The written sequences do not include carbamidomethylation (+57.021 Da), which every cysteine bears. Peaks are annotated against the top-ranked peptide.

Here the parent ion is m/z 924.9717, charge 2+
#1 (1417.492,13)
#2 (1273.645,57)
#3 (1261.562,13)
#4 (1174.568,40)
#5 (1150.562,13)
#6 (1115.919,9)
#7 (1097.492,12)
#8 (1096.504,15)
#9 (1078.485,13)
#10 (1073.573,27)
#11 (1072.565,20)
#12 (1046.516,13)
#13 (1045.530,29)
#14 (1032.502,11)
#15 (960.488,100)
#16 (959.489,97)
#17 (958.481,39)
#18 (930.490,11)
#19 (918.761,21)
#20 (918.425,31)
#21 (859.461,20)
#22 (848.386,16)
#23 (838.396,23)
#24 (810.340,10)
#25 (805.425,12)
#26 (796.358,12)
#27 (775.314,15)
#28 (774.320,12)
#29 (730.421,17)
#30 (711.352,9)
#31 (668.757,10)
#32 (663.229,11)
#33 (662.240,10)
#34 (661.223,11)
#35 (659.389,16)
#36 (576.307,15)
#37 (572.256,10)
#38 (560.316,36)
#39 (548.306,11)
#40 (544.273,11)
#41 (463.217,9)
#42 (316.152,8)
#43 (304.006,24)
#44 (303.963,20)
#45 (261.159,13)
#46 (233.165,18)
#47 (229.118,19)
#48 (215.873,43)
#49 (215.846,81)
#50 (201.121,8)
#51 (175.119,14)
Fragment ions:
175.119 → y1
233.165 → a2
261.159 → b2
316.152 → int SEV
463.217 → int FSEV
548.306 → a5
560.316 → y5
576.307 → b5
659.389 → y6
730.421 → y7
859.461 → y8
930.490 → y9
1045.530 → y10
1174.568 → y11
1273.645 → y12
Proposed sequence: IFSEVVEDAEAVSAVQR
Confidence: 99%
Alternative assignments: none
Mods: none
Elemental formula: C80H129N21O29
Monoisotopic mass: 1847.9265 Da
Cleavages seen: 10 of 16
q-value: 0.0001
Source protein: L-serine deaminase (SDSL, A5PKH5)
Order taken from the database: I1-F2, S3-V5, S13-Q16

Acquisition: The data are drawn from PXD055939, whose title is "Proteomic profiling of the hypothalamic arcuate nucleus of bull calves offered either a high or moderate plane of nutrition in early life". Sample organism: Bos taurus. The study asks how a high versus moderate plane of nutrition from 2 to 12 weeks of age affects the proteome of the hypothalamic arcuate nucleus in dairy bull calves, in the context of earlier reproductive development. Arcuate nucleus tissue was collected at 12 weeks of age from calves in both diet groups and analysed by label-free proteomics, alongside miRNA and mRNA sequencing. Enzymatic digestion was performed using trypsin. Instrument: Q Exactive HF; fragmentation: HCD.